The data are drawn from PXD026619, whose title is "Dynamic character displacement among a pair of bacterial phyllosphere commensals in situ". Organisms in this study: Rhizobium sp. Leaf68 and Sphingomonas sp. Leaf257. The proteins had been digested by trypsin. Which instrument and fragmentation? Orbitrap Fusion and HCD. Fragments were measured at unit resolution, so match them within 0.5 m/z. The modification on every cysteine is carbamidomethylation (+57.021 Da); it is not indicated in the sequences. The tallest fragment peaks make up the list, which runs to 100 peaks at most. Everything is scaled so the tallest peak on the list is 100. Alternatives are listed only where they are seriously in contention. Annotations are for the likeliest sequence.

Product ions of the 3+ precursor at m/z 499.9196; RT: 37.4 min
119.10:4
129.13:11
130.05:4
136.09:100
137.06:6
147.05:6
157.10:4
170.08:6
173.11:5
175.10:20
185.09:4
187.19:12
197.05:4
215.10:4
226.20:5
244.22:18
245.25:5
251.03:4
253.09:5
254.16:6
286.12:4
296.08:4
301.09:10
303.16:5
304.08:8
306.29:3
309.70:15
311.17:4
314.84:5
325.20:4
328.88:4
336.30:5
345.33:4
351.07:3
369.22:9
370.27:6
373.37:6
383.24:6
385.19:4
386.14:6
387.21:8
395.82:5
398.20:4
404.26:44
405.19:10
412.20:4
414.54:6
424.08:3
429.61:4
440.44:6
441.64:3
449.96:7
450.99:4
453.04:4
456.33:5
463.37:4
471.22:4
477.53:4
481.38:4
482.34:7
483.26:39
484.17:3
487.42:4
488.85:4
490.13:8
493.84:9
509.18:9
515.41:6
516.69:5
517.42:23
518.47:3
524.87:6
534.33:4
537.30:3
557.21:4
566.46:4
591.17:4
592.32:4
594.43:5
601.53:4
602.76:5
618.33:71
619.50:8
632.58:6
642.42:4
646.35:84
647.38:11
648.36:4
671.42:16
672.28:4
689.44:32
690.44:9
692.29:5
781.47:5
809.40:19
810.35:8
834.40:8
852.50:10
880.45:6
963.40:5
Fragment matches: 129.13: a_1, 136.09: Imm-Y, 175.10: y_1, 226.20: a_2, 254.16: b_2, 303.16: y_2, 309.70: y_5²⁺, 369.22: b_3, 404.26: y_3, 483.26: b_4, 484.17: b_4 M+1, 517.42: y_4, 518.47: y_4 M+1, 618.33: y_5, 619.50: y_5 M+1, 646.35: b_5, 647.38: b_5 M+1, 671.42: y_11²⁺ or y_6-H2O, 689.44: y_6, 690.44: y_6 M+1, 809.40: b_6, 810.35: b_6 M+1, 852.50: y_7, 880.45: b_7
Assignment: RPDNYYATITQR
Probability: 0.99
Could also be: none
Mods: none
Share of listed intensity explained: 58%
Bonds covered: 10 of 11
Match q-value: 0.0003
Precursor neutral mass: 1496.737 Da